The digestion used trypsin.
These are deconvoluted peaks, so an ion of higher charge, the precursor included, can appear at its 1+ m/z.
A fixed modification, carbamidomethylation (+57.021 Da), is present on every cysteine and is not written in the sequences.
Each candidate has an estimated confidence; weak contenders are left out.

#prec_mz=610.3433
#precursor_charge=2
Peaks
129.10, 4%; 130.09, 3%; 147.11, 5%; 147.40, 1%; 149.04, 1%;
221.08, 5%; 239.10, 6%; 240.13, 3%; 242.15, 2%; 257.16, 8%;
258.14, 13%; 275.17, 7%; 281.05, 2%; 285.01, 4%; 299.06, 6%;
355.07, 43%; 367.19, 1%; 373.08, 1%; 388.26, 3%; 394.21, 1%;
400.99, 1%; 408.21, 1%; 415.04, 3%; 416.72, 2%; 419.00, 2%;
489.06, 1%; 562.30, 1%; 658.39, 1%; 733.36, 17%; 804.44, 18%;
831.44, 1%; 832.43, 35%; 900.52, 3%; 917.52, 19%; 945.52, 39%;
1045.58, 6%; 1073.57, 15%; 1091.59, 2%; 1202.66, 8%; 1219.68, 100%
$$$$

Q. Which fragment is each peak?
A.
ion	m/z
y1	147.11
y2	275.17
y3	388.26
y6	658.39
y8	900.52
b4	562.30
b6	733.36
b6²⁺	367.19
b7	832.43
b7²⁺	416.72
b8	945.52
b9	1073.57
y1-H2O	129.10
y1-NH3	130.09
y2-H2O	257.16
y2-NH3	258.14
b7-NH3²⁺	408.21
a7	804.44
a8	917.52
a9	1045.58
prec	1219.68

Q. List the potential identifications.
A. YREIGNVIQK
Confidence in the match: very strong

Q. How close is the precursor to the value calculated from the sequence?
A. We calculate m/z 610.3433, so the error is 0.0 ppm.